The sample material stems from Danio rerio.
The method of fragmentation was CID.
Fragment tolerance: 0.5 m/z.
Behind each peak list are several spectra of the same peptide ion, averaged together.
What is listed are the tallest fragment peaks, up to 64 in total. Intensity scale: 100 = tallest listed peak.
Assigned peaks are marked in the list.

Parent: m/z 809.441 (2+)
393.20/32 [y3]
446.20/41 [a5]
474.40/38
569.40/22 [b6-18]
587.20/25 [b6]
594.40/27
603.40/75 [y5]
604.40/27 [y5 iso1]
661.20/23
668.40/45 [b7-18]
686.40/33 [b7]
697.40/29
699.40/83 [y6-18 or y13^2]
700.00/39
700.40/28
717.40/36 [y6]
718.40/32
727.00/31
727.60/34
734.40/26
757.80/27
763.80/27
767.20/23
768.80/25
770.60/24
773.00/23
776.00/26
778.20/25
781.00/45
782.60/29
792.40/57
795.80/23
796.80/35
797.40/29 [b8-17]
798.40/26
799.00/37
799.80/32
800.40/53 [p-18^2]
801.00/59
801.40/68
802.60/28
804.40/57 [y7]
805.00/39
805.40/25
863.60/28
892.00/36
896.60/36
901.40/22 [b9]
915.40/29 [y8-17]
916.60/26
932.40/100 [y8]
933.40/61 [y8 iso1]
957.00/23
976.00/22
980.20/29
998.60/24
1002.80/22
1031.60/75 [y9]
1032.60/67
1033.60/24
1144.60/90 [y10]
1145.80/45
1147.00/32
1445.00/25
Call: YGPGVLVQSNPIFAR (near certain)
Modified residues: none
Formula: C75H116N20O20
Calculated monoisotopic mass: 1616.8675 Da
Share of listed intensity explained: 39%
Backbone bonds with an ion: 7 of 14
Order not fixed by the main ion series: Y1-V5, P11-I12, F13-R15